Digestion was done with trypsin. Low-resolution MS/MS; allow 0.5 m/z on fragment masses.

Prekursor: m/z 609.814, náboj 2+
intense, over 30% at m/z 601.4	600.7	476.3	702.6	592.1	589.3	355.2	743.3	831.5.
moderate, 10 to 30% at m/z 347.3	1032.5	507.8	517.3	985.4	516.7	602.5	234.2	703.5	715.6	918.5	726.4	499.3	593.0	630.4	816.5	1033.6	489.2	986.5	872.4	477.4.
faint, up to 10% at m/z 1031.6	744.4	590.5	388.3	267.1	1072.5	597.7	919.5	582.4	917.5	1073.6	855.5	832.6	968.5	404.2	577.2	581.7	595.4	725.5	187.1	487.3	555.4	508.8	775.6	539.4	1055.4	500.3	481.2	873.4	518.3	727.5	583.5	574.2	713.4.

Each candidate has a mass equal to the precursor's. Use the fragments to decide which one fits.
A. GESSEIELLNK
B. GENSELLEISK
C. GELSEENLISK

GENSELLEISK, option B.

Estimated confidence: near certain
Assigned peaks: 600.7: p-H2O(2+), 476.3: y4, 702.6: y6, 589.3: y5, 743.3: b7, 831.5: y7, 347.3: y3, 1032.5: y9, 507.8: y9-H2O(2+), 517.3: b5, 985.4: b9, 234.2: y2, 703.5: y6 13C, 918.5: y8, 726.4: b7-NH3, 499.3: b5-H2O, 630.4: b6, 1033.6: y9 13C, 489.2: a5, 986.5: b9 13C, 872.4: b8, 477.4: y4 13C, 744.4: b7 13C, 590.5: y5 13C, 388.3: b4, 1072.5: b10, 919.5: y8 13C, 855.5: b8-NH3, 832.6: y7 13C, 968.5: b9-NH3, 725.5: b7-H2O, 187.1: b2, 873.4: b8 13C, 518.3: b5 13C, 727.5: b7-NH3 13C